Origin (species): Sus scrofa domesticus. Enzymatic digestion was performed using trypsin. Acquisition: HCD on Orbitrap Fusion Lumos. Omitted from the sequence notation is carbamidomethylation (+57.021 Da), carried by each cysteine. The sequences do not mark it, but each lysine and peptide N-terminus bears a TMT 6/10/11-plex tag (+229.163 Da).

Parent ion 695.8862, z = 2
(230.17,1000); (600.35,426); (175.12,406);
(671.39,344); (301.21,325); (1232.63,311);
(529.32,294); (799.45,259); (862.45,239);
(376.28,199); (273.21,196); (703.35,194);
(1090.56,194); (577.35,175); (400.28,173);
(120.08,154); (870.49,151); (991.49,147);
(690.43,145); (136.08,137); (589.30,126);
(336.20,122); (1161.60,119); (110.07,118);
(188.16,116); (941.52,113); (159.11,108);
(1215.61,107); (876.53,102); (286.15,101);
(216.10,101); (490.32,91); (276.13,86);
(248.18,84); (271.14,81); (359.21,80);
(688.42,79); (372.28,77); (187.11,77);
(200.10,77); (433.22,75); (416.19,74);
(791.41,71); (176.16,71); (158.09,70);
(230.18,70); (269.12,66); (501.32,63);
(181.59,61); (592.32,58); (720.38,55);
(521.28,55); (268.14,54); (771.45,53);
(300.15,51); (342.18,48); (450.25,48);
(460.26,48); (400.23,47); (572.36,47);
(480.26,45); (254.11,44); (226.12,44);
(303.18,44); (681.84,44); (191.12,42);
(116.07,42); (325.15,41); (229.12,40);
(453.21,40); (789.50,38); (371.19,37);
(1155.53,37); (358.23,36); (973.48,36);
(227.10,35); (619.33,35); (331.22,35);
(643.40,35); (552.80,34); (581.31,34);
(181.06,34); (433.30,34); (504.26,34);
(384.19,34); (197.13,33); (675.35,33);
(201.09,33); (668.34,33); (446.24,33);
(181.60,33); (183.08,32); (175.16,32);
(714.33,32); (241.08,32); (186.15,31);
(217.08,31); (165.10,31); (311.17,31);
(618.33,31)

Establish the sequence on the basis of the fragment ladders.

For precursor m/z 695.8862 and charge 2+: neutral mass 1389.758 Da.

y ladder (C-terminus first), start = water + proton (19.018):
y1 175.12: +156.10 = R
y2 303.18: +128.06 = Q
y3 450.25: +147.07 = F
y4 521.28: +71.03 = A
y5 592.32: +71.04 = A
y6 720.38: +128.06 = Q
y7 791.41: +71.03 = A
y8 862.45: +71.04 = A
y9 991.49: +129.04 = E
y10 1090.56: +99.07 = V
From the last y ion to the intact peptide (MH+): 300.21 = A with the terminal +229.16

Take a proton (1.007) as the start and read the b series from the N-terminus:
b1 301.21: +300.20 = A with the terminal +229.16
b2 400.28: +99.07 = V
b3 529.32: +129.04 = E
b4 600.35: +71.03 = A
b5 671.39: +71.04 = A
b6 799.45: +128.06 = Q
b7 870.49: +71.04 = A
b8 941.52: +71.03 = A
Remainder from the last b ion to MH+ minus water: 431.23 = a gap that this step does not resolve

AVEAAQAAFQR is the matched peptide, and its calculated mass is 1389.757 Da.

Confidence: 99%
Matched peaks:
120.08,immonium F
158.09,y1-17
175.12,y1
183.08,internal-EA-18
200.10,internal-AQ
201.09,internal-EA
229.12,internal-VE
230.17,cleaved tag
271.14,internal-AAQ
273.21,a1
276.13,internal-FQ
286.15,y2-17
300.15,internal-VEA
301.21,b1
303.18,y2
342.18,internal-AAQA
371.19,internal-VEAA
372.28,a2
400.28,b2
433.22,y3-17
450.25,y3
501.32,a3
504.26,y4-17
521.28,y4
529.32,b3
572.36,a4
592.32,y5
600.35,b4
643.40,a5
671.39,b5
703.35,y6-17
720.38,y6
771.45,a6
791.41,y7
799.45,b6
862.45,y8
870.49,b7
941.52,b8
973.48,y9-18
991.49,y9
1090.56,y10